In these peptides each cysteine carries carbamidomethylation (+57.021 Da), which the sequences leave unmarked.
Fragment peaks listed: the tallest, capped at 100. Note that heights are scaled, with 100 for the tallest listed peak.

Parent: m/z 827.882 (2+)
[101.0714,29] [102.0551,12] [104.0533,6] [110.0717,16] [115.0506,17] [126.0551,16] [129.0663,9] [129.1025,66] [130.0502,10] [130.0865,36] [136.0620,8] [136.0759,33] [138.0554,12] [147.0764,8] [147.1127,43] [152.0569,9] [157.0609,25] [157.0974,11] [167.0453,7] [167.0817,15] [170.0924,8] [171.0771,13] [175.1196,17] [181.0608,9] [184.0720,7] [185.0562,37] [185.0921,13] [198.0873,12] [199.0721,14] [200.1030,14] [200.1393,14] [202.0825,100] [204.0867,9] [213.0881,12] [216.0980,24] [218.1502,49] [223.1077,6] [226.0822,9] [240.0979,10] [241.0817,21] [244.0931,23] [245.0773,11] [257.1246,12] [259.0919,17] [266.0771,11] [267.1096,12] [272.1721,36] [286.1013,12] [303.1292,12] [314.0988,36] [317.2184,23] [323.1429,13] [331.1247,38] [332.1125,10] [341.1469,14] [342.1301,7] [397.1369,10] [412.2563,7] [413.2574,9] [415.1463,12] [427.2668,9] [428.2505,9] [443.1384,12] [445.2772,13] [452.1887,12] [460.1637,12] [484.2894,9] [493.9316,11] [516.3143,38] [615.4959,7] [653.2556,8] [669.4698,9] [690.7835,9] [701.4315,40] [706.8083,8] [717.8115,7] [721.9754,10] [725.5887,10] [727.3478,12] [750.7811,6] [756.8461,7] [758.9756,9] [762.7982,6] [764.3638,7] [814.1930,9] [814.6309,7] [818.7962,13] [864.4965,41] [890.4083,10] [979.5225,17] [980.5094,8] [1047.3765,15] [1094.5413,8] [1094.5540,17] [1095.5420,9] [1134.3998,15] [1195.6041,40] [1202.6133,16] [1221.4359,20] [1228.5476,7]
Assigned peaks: 101.0714: immonium Q | 102.0551: immonium E | 129.1025: y1-H2O | 130.0865: y1-NH3 | 136.0759: immonium Y | 147.1127: y1 | 184.0720: b2-H2O | 185.0562: b2-NH3 | 200.1030: AQ internal | 200.1393: y2-H2O | 202.0825: b2 | 216.0980: NE-CO internal | 218.1502: y2 | 226.0822: NE-H2O internal | 241.0817: EE-H2O internal | 244.0931: NE internal | 259.0919: EE internal | 303.1292: a3 | 314.0988: b3-NH3 | 317.2184: y3 | 331.1247: b3 | 427.2668: y4-H2O | 428.2505: y4-NH3 | 443.1384: b4-NH3 | 445.2772: y4 | 460.1637: b4 | 516.3143: y5 | 701.4315: y7 | 727.3478: y13^2+ | 864.4965: y8 | 979.5225: y9 | 1094.5540: y10 | 1195.6041: y11
Hits:
1. SNEETDDYGKAQVAK (confidence 99%)
Calculated monoisotopic mass: 1653.7482 Da
Explained intensity: 55%
Backbone bonds with an ion: 12 of 14
Source protein: Cyclin-dependent kinase 12 (CDK12, Q9NYV4)
Residues: 154-168
Taxon: Homo sapiens
Precursor neutral mass: 1653.749 Da

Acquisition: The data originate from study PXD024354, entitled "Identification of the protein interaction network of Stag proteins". Organism(s): Homo sapiens. enzyme=trypsin. Mass spectrometer: Q Exactive. The software merged each recognised isotope cluster into one peak at charge 1.